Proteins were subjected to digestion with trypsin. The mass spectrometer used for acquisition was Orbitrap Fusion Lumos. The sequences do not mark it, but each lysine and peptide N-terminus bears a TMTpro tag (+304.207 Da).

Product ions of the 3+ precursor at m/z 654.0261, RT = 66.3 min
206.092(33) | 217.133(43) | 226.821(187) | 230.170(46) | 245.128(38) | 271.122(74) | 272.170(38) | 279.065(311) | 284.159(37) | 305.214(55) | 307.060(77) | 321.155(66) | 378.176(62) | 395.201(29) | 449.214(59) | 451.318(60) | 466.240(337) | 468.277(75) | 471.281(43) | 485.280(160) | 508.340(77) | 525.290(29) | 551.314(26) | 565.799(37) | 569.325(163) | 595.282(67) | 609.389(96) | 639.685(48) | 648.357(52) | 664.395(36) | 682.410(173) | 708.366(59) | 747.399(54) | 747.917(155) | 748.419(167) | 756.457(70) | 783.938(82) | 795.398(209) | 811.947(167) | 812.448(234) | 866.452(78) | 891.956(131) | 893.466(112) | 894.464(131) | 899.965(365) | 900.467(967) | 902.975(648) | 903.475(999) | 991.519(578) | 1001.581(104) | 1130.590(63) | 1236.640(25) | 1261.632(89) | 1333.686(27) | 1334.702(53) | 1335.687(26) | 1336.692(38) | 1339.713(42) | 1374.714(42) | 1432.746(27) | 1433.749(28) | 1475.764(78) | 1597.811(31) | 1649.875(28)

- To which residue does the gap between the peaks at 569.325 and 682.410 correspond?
  The gap amounts to 113.085; the matching residue is leucine or isoleucine (L/I) at residue mass 113.084.

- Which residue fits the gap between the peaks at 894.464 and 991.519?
  gap=97.055; residue=proline (P); residue mass=97.053

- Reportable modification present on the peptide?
  No, none.

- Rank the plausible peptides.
  YTIMRPVSIEAGYR, 99%

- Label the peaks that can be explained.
  284.159 internal PVS, 305.214 cleaved tag, 321.155 y2-NH3, 378.176 y3-NH3, 395.201 y3, 449.214 y4-NH3, 466.240 y4, 468.277 b1, 485.280 b5++, 525.290 b6-NH3++, 551.314 b2-H2O, 565.799 y10-NH3++, 569.325 b2, 595.282 y5, 664.395 b3-H2O, 682.410 b3, 708.366 y6, 747.917 b10++, 748.419 b10++ iso1, 795.398 y7, 811.947 b12++, 812.448 b12++ iso1, 894.464 y8, 991.519 y9, 1130.590 y10-NH3, 1261.632 y11-NH3, 1374.714 y12-NH3, 1475.764 y13-NH3

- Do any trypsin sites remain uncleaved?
  No, none.

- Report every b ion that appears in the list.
  b1, b2, b3, b5, b10 and b12.

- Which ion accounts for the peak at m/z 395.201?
  The ion y3 gives the peak at m/z 395.201; it corresponds to the last 3 residues (GYR), charge 1+.

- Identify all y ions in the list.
  y3, y4, y5, y6, y7, y8 and y9.